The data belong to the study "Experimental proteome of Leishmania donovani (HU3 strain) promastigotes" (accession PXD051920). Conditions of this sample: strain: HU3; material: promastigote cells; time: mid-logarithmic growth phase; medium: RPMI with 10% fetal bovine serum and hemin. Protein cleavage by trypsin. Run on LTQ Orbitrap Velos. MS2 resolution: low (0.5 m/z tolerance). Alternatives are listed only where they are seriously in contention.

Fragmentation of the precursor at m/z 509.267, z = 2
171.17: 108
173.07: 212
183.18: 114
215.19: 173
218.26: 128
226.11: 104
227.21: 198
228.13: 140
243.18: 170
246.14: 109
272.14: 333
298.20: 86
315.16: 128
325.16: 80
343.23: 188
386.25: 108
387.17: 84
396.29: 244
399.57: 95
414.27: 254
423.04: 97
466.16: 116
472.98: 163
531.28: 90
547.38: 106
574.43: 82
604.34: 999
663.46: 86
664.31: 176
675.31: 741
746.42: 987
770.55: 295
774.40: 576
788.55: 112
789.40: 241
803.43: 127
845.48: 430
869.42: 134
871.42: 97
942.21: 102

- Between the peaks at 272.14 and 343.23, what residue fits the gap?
  The residue matching the gap of 71.09 is alanine (A), residue mass 71.04.

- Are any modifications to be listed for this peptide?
  No modification to report.

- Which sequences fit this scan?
  TAVAAGEAEAK
Reliability: 99%

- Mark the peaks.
  173.07: b2
218.26: y2
272.14: b3
315.16: a4
325.16: b4-H2O
343.23: b4
386.25: a5
396.29: b5-H2O
414.27: b5
547.38: y5
604.34: y6
675.31: y7
746.42: y8
845.48: y9
871.42: b10